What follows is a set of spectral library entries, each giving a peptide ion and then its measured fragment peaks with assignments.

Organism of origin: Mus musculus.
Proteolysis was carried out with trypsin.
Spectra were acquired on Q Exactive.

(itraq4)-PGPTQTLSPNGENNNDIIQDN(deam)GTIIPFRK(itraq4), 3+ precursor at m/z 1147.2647
[110.07:14]
[145.11:15] "intact tag"
[145.11:5]
[175.12:13]
[184.07:4]
[201.12:4] "internal LS"
[212.10:4] "internal PN"
[226.67:9]
[229.09:6] "internal NN"
[230.08:4] "internal ND"
[239.16:3]
[242.15:4] "internal IQ"
[254.15:13]
[291.21:25] "y(1)"
[341.18:3]
[344.12:11] "internal NND"
[346.22:27] "y(4)(2+)"
[362.25:3]
[398.17:9] "internal PNGE"
[401.23:10] "internal PFR"
[402.76:5] "y(5)(2+)"
[411.24:4]
[419.24:13]
[430.29:3] "y(2)-17"
[441.14:5]
[447.31:6] "y(2)"
[458.16:10] "internal NNND"
[497.29:4] "b(4)"
[538.34:43] "y(8)(2+)"
[595.86:21] "y(9)(2+)"
[597.35:8] "a(5)"
[625.34:25] "b(5)"
[627.20:4]
[674.41:39] "y(4)-17"
[683.37:3]
[691.44:100] "y(4)"
[708.38:23] "b(6)-18"
[724.39:4]
[726.39:30] "b(6)"
[767.87:3]
[787.50:4] "y(5)-17"
[804.52:22] "y(5)"
[811.48:12] "a(7)"
[821.27:4]
[821.46:11] "b(7)-18"
[838.29:11]
[839.47:48] "b(7)"
[855.32:9]
[856.31:4]
[898.51:11] "a(8)"
[908.50:44] "b(8)-18"
[917.61:5] "y(6)"
[925.32:3]
[926.51:66] "b(8)"
[1018.65:4] "y(7)"
[1075.68:51] "y(8)"
[1137.60:14] "b(10)"
[1190.70:26] "y(9)"
[1194.62:4] "b(11)"
[1305.72:11] "y(10)"
[1323.66:9] "b(12)"
[1416.76:10] "y(11)-17"
[1433.79:9] "y(11)"
[1546.86:12] "y(12)"
ID confidence: fairly confident